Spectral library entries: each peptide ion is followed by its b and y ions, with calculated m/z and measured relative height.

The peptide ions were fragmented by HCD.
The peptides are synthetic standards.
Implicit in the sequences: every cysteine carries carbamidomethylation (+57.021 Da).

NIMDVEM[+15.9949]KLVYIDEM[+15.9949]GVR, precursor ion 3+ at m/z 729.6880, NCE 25
980.465 [100] = y16^2;
998.461 [57] = y8;
722.314 [44] = y6;
835.398 [35] = y7;
228.134 [29] = b2;
914.945 [28] = y15^2;
1189.596 [20] = b10;
1090.527 [20] = b9;
489.225 [18] = b8^2;
545.767 [18] = b9^2;
977.443 [18] = b8;
1097.530 [12] = y9;
595.301 [11] = b10^2;
499.734 [10] = y8^2;
807.897 [10] = y13^2;
607.287 [10] = y5;
857.431 [9] = y14^2;
676.833 [8] = b11^2;
1352.659 [7] = b11;
418.203 [3] = y7^2;
359.175 [3] = b3;
743.376 [3] = y12^2;
175.119 [3] = y1;
478.244 [2] = y4

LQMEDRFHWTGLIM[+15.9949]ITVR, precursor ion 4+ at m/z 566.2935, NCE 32
488.319 [100] = y4;
701.322 [91] = b11^2;
375.235 [77] = y3;
757.864 [74] = b12^2;
635.354 [51] = y5;
175.119 [39] = y1;
242.150 [27] = b2;
814.406 [18] = b13^2;
1057.488 [17] = b8;
622.287 [14] = b9^2;
274.187 [13] = y2;
431.265 [13] = y7^2;
1019.592 [12] = y9;
672.811 [12] = b10^2;
318.181 [11] = y5^2;
887.924 [11] = b14^2;
603.339 [6] = y10^2;
529.248 [5] = b8^2;
374.723 [5] = y6^2;
244.663 [3] = y4^2

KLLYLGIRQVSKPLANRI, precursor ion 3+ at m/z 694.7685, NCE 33
921.060 [100] = y16^2;
864.518 [68] = y15^2;
977.602 [50] = y17^2;
726.444 [30] = y13^2;
782.986 [28] = y14^2;
683.420 [28] = y6;
242.186 [9] = b2;
355.270 [6] = b3;
342.214 [5] = y6^2;
898.547 [5] = y8;
518.334 [5] = b4;
641.391 [4] = y11^2;
473.283 [4] = y4;
132.102 [3] = y1;
631.418 [2] = b5;
700.443 [2] = b12^2;
1271.783 [2] = b11;
697.933 [2] = y12^2;
1125.674 [2] = y10;
1399.878 [2] = b12

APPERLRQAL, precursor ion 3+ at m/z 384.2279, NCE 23
491.793 [100] = y8^2;
540.320 [21] = y9^2;
169.097 [5] = b2;
378.746 [1] = y6^2;
443.267 [1] = y7^2;
510.291 [1] = b9^2;
474.772 [1] = b8^2;
132.102 [1] = y1;
600.383 [1] = y5;
331.198 [1] = y3;
203.139 [1] = y2

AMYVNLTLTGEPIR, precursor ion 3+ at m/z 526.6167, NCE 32
203.085 [100] = b2;
385.256 [95] = y3;
886.499 [58] = y8;
672.367 [53] = y6;
785.452 [50] = y7;
175.119 [39] = y1;
571.320 [34] = y5;
366.148 [27] = b3;
514.298 [21] = y4;
1113.626 [20] = y10;
999.583 [12] = y9;
465.217 [11] = b4